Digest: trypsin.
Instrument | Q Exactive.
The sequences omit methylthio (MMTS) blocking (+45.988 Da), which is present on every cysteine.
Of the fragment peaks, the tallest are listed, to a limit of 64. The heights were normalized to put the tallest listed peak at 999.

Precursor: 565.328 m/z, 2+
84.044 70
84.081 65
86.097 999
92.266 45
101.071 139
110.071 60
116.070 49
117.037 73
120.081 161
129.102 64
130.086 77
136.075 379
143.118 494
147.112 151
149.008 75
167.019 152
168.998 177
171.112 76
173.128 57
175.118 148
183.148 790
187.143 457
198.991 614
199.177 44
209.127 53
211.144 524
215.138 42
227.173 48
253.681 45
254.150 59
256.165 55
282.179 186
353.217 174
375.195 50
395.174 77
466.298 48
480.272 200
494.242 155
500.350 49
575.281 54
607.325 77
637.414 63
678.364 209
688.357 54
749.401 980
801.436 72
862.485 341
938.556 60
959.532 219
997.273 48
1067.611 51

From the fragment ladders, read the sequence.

The uncharged mass of the precursor at m/z 565.328 (2+) is 1128.641 Da.

We read the y series from the C-terminus, starting from water plus a proton (19.018):
y1 147.112: +128.094 = K
y3 395.174: +248.062 = a gap that could be C(+45.99) + V
y4 494.242: +99.068 = V
y5 607.325: +113.083 = L/I
y6 678.364: +71.039 = A
y7 749.401: +71.037 = A
y8 862.485: +113.084 = L/I
y9 959.532: +97.047 = P
From the end of the y ladder to the whole peptide (MH+): 170.12 = a gap that could be A + V, or G + L/I

The steps fix <gap 170.12>PLAALV<gap 248.062>K, where a mass stands for residues that they leave open. Leu and Ile weigh the same, so both are written L.

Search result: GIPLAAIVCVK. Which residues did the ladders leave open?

170.12 Da is GI, whose residues add up to 170.106.
248.062 Da is C(+45.99)V, whose residues add up to 248.065.
The whole peptide comes to 1128.640 Da, against 1128.641 measured.

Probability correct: 99%
Fragment ions: imm. K-NH3 (84.08); imm. L/I (86.10); y1-H2O (129.10); y1-NH3 (130.09); a2 (143.12); y1 (147.11); b2 (171.11); internal-IP-CO (183.15); internal-IP (211.14); internal-LAA (256.17); internal-PLA (282.18); internal-PLAA (353.22); y3 (395.17); internal-PLAAI (466.30); y9++ (480.27); y4 (494.24); y5 (607.33); y6 (678.36); y7 (749.40); y8 (862.49); y9 (959.53)